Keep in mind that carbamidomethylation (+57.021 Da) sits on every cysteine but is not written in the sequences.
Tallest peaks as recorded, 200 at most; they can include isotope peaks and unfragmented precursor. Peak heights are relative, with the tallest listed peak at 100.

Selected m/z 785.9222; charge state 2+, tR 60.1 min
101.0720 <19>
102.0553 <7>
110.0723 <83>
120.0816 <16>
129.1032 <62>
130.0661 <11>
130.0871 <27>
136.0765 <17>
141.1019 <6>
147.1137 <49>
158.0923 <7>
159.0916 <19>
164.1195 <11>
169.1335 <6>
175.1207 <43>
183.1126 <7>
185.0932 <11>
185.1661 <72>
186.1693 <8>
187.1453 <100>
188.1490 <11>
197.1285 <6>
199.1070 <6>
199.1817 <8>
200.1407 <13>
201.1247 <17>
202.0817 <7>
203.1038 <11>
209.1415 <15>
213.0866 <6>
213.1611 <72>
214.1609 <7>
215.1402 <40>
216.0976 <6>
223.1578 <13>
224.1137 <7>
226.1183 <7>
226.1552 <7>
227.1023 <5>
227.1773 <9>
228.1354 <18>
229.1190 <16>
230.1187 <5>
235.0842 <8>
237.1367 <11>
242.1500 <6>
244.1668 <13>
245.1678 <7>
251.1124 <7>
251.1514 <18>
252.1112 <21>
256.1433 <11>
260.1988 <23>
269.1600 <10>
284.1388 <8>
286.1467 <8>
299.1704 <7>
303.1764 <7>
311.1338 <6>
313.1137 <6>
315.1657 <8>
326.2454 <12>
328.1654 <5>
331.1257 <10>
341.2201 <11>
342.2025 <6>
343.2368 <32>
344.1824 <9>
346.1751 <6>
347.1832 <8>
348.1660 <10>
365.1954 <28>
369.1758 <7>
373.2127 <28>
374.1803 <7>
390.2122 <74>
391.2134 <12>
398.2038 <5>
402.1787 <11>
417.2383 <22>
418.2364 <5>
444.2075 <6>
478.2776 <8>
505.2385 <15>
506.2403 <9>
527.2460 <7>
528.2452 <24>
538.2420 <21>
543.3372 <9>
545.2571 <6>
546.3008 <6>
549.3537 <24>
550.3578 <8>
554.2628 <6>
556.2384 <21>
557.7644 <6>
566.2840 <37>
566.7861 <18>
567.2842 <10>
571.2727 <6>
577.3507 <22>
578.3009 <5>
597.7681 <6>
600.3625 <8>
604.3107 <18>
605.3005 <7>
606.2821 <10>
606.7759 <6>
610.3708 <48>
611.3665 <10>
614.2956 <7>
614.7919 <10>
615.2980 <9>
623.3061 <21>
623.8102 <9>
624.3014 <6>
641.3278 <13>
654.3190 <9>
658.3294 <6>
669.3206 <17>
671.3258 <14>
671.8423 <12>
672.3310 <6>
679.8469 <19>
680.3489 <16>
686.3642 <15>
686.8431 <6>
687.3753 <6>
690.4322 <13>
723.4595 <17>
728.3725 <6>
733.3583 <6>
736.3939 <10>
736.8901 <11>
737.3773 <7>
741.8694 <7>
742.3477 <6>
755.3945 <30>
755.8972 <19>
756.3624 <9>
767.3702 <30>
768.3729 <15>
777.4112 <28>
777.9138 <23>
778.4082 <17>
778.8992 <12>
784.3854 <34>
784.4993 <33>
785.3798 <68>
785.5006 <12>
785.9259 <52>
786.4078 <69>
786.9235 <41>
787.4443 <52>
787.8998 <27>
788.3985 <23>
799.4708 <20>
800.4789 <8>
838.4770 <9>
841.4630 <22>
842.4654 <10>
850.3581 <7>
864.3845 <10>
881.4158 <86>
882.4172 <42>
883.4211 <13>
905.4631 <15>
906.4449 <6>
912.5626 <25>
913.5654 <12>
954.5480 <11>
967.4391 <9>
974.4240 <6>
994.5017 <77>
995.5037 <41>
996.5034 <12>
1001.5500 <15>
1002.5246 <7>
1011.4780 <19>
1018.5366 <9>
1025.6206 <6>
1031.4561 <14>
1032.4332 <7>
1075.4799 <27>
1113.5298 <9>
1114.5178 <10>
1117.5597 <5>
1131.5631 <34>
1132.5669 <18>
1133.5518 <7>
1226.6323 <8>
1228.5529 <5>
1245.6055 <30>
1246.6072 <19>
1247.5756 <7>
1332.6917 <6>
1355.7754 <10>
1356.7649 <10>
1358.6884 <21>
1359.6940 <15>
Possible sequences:
  VILNHLNYVDSQR (confident)
Mods: none; Chemical formula: C69H111N21O21; Calculated monoisotopic mass: 1569.8263 Da; Matched intensity: 43%; Source protein: Post-GPI attachment to proteins factor 3 (CAALFM_C502320CA, Q5AGD9); Position in protein: 295-307; Taxon: Candida albicans; Observed mass: 1569.830 Da; Order not shown by the fragments: none
Fragment assignments: 175.1207 y1, 303.1764 y2, 390.2122 y3, 505.2385 y4, 604.3107 y5, 767.3702 y6, 881.4158 y7, 994.5017 y8, 1131.5631 y9, 566.2840 y9^2+, 1245.6055 y10, 623.3061 y10^2+, 1358.6884 y11, 679.8469 y11^2+, 736.3939 y12^2+, 213.1611 b2, 326.2454 b3, 577.3507 b5, 690.4322 b6, 158.0923 y1-NH3, 864.3845 y7-NH3, 614.2956 y10-H2O^2+, 614.7919 y10-NH3^2+, 185.1661 a2, 549.3537 a5, 777.4112 prec-NH3^2+, 785.9259 prec^2+, 199.1817 IL-CO internal, 200.1407 LN-CO internal, 216.0976 SQ internal, 223.1578 HL-CO internal, 224.1137 NH-CO internal, 227.1773 IL internal, 228.1354 LN internal, 251.1514 HL internal, 252.1112 NH internal, 313.1137 DSQ-H2O internal, 331.1257 DSQ internal, 341.2201 ILN internal, 365.1954 LNH internal, 478.2776 ILNH internal, 101.0720 Imm-Q, 110.0723 Imm-H, 136.0765 Imm-Y, 186.1693 a2 isotope, 391.2134 y3 isotope, 506.2403 y4 isotope, 550.3578 a5 isotope, 566.7861 y9^2+ isotope, 567.2842 y9^2+ 2nd isotope, 615.2980 y10-NH3^2+ isotope, 623.8102 y10^2+ isotope, 680.3489 y11^2+ isotope, 736.8901 y12^2+ isotope, 768.3729 y6 isotope, 777.9138 prec-NH3^2+ isotope, 882.4172 y7 isotope, 883.4211 y7 2nd isotope, 995.5037 y8 isotope, 996.5034 y8 2nd isotope, 1132.5669 y9 isotope, 1246.6072 y10 isotope, 1359.6940 y11 isotope
Looks chimeric with: TIESNIIINAKPEK, charge 2, m/z 785.45; its peaks: 147.1137 y1, 215.1402 b2, 344.1824 b3, 373.2127 y3, 545.2571 b5, 799.4708 y7, 912.5626 y8

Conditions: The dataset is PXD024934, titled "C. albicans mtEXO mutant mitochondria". Organism of origin: Candida albicans. The sample: material: isolated mitochondria; extract: FASP trypsin digest. Protease: trypsin. These are HCD spectra acquired on LTQ Orbitrap Elite.